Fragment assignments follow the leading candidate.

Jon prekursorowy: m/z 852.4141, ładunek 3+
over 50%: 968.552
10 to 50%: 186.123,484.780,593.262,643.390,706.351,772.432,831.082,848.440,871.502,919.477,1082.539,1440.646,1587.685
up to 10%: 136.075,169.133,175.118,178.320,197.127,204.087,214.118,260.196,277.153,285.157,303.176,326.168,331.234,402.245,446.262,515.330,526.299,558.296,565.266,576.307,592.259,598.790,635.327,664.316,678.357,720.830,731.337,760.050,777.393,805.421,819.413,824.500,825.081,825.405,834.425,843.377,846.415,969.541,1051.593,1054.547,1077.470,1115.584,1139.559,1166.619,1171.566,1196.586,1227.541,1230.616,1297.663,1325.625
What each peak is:
y_1 175.12
y_2 303.18
y_3 402.25
y_4 515.33
y_5 643.39
y_6 772.43
y_7 871.50
y_8 968.55
y_8 2+ 484.78
y_9 1115.58
y_9 2+ 558.30
y_10 1230.62
y_20 2+ 1171.57
b_2 214.12
b_3 285.16
b_6 664.32
b_7 777.39
b_8 848.44
b_9 919.48
b_10 1082.54
b_11 1196.59
b_11 2+ 598.79
b_12 1325.63
b_13 1440.65
b_13 2+ 720.83
b_14 1587.69
y_9-CH4SO 1051.59
y_9-CH4SO 2+ 526.30
y_10-CH4SO 1166.62
y_20-CH4SO 2+ 1139.56
a_2 186.12
a_10 1054.55
precursor-CH4SO 3+ 831.08
precursor-H2O 3+ 846.42
int PV-CO 169.13
int PV 197.13
Imm-Y 136.08
Ranking:
#1 NVAQNHLAAYNEDM[Oxidation]PVEQLVQR	secure, 99%
Mods: oxidation on M14
Chemical formula: C108H171N33O37S
Precursor error: -1.2 ppm
Backbone bonds with an ion: 18 of 21
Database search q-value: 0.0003
Precursor neutral mass: 2554.220 Da
Stretches of unproven order: N1-V2, Q4-H6

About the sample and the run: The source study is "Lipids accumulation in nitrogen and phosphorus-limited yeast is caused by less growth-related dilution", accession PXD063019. The study covers Yarrowia lipolytica and Rhodotorula toruloides. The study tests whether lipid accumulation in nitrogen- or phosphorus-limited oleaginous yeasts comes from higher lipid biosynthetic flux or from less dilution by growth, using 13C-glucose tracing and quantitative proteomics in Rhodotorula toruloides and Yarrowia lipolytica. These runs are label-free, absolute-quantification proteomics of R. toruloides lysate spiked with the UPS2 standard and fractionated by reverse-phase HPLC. Recorded for this sample: strain: IFO0880; material: cells; method: label-free data-dependent acquisition, Orbitrap Fusion Lumos. The peptides result from digestion with trypsin. Which fragmentation method? HCD.